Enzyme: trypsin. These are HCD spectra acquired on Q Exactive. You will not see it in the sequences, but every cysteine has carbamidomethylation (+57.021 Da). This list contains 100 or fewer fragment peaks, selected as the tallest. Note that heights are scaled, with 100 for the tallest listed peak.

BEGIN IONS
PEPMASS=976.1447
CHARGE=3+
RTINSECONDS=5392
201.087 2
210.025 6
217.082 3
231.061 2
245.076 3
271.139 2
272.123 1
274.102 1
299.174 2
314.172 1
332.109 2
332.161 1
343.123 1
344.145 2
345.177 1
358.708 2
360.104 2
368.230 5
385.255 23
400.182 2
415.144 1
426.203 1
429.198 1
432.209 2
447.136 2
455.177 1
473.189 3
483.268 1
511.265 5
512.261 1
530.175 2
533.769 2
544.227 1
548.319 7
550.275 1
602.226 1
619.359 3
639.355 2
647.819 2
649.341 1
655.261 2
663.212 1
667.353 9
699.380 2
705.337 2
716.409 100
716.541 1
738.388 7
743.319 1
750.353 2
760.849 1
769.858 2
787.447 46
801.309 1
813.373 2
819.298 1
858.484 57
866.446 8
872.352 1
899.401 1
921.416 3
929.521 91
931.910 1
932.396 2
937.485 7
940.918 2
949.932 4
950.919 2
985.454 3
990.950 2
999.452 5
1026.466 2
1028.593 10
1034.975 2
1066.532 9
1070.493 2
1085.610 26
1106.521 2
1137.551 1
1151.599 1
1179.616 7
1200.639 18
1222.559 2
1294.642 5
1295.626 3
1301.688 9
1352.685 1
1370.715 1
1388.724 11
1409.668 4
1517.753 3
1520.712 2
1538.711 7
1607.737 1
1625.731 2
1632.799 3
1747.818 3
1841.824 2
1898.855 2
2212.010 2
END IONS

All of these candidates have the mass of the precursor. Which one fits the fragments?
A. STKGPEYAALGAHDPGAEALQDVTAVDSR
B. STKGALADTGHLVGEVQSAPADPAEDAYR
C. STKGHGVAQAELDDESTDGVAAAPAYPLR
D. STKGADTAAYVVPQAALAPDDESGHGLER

C (STKGHGVAQAELDDESTDGVAAAPAYPLR). Match counts for b and y ions: 0 for A, 1 for B, 39 for C and 1 for D.

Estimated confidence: confident
Fragment matches:
| m/z | ion |
|---|---|
| 716.409 | y6 |
| 929.521 | y9 |
| 858.484 | y8 |
| 787.447 | y7 |
| 1085.610 | y11 |
| 385.255 | y3 |
| 1200.639 | y12 |
| 1388.724 | y14 |
| 1028.593 | y10 |
| 1066.532 | b11 |
| 667.353 | b7 |
| 1301.688 | y13 |
| 866.446 | b9 |
| 738.388 | b8 |
| 1179.616 | b12 |
| 1538.711 | b15 |
| 937.485 | b10 |
| 548.319 | y4 |
| 511.265 | b5 |
| 1294.642 | b13 |
| 368.230 | y3-NH3 |
| 999.452 | b20²⁺ |
| 1409.668 | b14 |
| 949.932 | b19²⁺ |
| 619.359 | y5 |
| 473.189 | internal-ELDD |
| 921.416 | b18²⁺ |
| 1747.818 | y17 |
| 245.076 | internal-DE |
| 217.082 | internal-ES |
| 1632.799 | y16 |
| 1517.753 | y15 |
| 1625.731 | b16 |
| 769.858 | b15²⁺ |
| 1034.975 | b21²⁺ |
| 344.145 | internal-LDD |
| 699.380 | y6-NH3 |
| 360.104 | internal-DDE |
| 990.950 | b20-NH3²⁺ |
| 1520.712 | b15-H2O |
| 231.061 | internal-DD |
| 647.819 | b13²⁺ |
| 1898.855 | b19 |
| 358.708 | y6²⁺ |
| 201.087 | internal-AE |
| 1841.824 | b18 |
| 639.355 | a7 |
| 940.918 | b19-H2O²⁺ |
| 447.136 | internal-DDES |
| 813.373 | b16²⁺ |
| 1026.466 | b21-NH3²⁺ |
| 332.109 | internal-DES |
| 533.769 | b11²⁺ |
| 271.139 | internal-AQA |
| 299.174 | b3-H2O |
| 1070.493 | b22²⁺ |
| 400.182 | internal-AQAE |
| 705.337 | b14²⁺ |
| 483.268 | a5 |
| 274.102 | internal-TDG |
| 332.161 | internal-PAY |
| 1607.737 | b16-H2O |
| 649.341 | b7-H2O |
| 760.849 | b15-H2O²⁺ |
| 429.198 | internal-AELD |
| 1370.715 | y14-H2O |
| 314.172 | internal-AEL |
| 550.275 | b6-H2O |
| 272.123 | internal-DGV |